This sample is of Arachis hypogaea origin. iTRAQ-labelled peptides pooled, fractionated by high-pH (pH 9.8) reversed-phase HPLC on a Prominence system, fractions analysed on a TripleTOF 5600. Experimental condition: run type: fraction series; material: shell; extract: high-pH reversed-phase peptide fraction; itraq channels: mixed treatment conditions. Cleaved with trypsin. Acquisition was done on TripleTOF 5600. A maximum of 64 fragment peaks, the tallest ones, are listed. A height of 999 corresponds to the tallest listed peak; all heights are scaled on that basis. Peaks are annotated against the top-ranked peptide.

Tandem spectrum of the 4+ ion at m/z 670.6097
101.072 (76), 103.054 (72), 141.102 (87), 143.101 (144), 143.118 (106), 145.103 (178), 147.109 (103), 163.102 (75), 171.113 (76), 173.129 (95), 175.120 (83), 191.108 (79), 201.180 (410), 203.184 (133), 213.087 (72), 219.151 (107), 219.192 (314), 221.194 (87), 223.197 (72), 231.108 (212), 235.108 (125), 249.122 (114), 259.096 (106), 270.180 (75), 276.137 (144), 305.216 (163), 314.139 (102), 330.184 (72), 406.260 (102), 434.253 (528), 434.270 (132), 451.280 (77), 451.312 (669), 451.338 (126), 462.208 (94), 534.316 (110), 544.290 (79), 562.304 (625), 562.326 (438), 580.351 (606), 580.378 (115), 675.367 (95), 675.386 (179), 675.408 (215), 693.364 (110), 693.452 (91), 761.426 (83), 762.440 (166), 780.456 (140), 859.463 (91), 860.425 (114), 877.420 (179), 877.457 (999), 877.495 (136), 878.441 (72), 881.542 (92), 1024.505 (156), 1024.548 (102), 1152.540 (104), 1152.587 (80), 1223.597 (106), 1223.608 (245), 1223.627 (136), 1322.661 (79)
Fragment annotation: 451.312: y1, 580.351: y2, 693.452: y3, 881.542: y5, 434.253: b1, 562.304: b2, 675.408: b3, 762.440: b4, 877.457: b5, 1024.505: b6, 1152.587: b7, 1223.627: b8, 859.463: b5-18, 860.425: b5-17, 406.260: a1, 534.316: a2, 143.118: int(AV-28), 171.113: int(AV), 249.122: int(FT), 270.180: int(AVV), 276.137: int(FQ), 101.072: imm Q, 305.216: whole tag
Proposed sequence: [iTRAQ8plex]-EQLSDFQAVVFTETSLEK[iTRAQ8plex]
Confidence in the match: 0.99
Modifications: an iTRAQ 8-plex tag on the N-terminus and an iTRAQ 8-plex tag on K18 | Chemical formula: C106[13C]14H191N27[15N]2O39 | Calculated mass: 2678.4264 Da | Error: -6.2 ppm | Explained intensity: 51% | Bonds covered: 12 of 17 | Protein's organism: Arachis hypogaea | Observed mass: 2678.410 Da | Order taken from the database: V9-E13, T14-S15